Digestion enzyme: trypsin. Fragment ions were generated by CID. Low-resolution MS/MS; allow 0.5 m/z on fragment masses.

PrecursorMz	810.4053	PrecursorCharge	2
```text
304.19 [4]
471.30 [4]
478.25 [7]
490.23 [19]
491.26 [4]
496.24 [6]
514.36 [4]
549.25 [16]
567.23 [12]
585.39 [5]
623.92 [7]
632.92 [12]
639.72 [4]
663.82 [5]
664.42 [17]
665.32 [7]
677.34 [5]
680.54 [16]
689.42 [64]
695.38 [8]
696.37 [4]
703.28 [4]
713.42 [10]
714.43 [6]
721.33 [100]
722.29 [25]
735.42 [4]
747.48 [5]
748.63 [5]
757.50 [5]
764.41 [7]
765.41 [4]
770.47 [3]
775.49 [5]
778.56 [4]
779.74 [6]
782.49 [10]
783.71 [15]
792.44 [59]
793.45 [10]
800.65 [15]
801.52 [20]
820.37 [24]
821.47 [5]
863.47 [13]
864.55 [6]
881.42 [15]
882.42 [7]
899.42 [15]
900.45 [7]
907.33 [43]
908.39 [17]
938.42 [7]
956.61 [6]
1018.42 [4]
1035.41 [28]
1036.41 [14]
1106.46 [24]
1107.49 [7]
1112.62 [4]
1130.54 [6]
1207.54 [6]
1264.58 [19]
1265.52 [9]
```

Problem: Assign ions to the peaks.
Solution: 304.19 y2; 490.23 y4; 664.42 y5; 721.33 y6; 820.37 y7; 907.33 y8; 1035.41 y9; 1106.46 y10; 1207.54 y11; 1264.58 y12; 632.92 y12^2+; 689.42 y13^2+; 514.36 b5; 585.39 b6; 713.42 b7; 899.42 b9; 956.61 b10; 1130.54 b11; 703.28 y6-H2O; 1018.42 y9-NH3; 680.54 y13-H2O^2+; 496.24 b5-H2O; 567.23 b6-H2O; 695.38 b7-H2O; 881.42 b9-H2O; 938.42 b10-H2O; 1112.62 b11-H2O; 801.52 precursor-H2O^2+; 491.26 y4 isotope; 665.32 y5 isotope; 714.43 b7 isotope; 722.29 y6 isotope; 821.47 y7 isotope; 900.45 b9 isotope; 908.39 y8 isotope; 1036.41 y9 isotope; 1107.49 y10 isotope; 1265.52 y12 isotope

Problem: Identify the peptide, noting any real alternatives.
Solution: EILGTAQSVGC[Propionamide]SVER, 90%

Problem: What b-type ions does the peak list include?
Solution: b5, b6, b7, b9, b10 and b11.

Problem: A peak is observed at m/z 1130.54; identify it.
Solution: The peak at m/z 1130.54 belongs to b11, i.e. the first 11 residues (EILGTAQSVGC), charge 1+.